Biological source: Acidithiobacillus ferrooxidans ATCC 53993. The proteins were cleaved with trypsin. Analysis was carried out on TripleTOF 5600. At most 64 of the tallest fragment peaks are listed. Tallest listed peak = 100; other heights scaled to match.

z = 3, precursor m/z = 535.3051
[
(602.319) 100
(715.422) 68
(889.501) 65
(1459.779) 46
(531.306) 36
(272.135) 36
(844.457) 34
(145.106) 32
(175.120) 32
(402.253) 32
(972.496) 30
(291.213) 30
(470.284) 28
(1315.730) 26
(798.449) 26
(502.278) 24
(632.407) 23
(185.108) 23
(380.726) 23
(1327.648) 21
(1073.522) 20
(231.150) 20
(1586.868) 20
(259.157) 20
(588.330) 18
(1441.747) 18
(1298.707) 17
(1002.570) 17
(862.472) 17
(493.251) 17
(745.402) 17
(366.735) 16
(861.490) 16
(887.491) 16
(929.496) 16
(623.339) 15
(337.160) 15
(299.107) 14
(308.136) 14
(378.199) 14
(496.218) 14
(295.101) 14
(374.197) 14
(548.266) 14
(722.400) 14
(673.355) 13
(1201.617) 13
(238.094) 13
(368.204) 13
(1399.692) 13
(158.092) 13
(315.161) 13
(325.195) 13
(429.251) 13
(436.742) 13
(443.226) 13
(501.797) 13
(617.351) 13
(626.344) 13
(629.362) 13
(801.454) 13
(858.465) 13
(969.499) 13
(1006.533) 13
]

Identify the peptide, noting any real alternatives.
[iTRAQ4plex]-NTK[iTRAQ4plex]QEIAEINR (confidence 99%)

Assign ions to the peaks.
y1 at 175.120, y3 at 402.253, y5 at 602.319, y6 at 715.422, y7 at 844.457, y8 at 972.496, b1 at 259.157, b3 at 632.407, b4++ at 380.726, b5 at 889.501, b6 at 1002.570, b6++ at 501.797, b9 at 1315.730, y1-NH3 at 158.092, y2-NH3 at 272.135, b5-NH3++ at 436.742, b9-NH3 at 1298.707

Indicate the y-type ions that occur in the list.
y1, y3, y5, y6, y7 and y8.

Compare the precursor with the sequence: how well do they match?
The mass error is +0.1 ppm, as the calculated m/z is 535.3050.